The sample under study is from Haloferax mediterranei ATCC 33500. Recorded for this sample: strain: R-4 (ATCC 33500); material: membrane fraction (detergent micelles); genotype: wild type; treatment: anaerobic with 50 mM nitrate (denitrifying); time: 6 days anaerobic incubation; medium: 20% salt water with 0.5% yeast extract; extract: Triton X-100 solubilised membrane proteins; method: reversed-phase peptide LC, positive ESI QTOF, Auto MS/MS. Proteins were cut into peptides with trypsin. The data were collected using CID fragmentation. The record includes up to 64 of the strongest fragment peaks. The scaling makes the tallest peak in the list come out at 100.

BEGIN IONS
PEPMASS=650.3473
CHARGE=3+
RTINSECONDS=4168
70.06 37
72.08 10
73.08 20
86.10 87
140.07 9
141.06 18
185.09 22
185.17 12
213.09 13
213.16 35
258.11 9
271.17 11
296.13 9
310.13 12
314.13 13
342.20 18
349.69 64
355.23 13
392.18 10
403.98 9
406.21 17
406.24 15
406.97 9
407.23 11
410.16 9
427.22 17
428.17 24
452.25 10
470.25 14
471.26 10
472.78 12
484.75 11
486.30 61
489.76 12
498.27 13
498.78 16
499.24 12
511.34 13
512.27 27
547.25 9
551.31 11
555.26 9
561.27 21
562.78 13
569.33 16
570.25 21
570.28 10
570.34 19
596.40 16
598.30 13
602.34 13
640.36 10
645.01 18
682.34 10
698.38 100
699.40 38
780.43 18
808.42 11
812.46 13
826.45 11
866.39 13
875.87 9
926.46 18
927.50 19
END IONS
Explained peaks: {"486.30": "y4", "698.38": "y6", "349.69": "y6++", "213.16": "b2", "342.20": "b3", "470.25": "b4", "569.33": "b5", "640.36": "b6", "682.34": "y13-NH3++", "452.25": "b4-H2O", "551.31": "b5-H2O", "808.42": "b8-NH3", "185.17": "a2", "185.09": "int PD-CO", "213.09": "int PD", "258.11": "int EQ", "427.22": "int PTDI", "70.06": "imm P", "72.08": "imm V", "86.10": "imm L/I"}
Match: IVEQVAANPTDIPDPITR
ID confidence: 0.90
Molecular formula: C85H141N23O29
Calculated mass: 1948.0266 Da
Error: -3.3 ppm
Share of listed intensity explained: 47%
Backbone bonds with an ion: 7 of 17
Species: Haloferax mediterranei
Residues the ladder does not order: I1-V2, A7-I12, P13-D14, P15-R18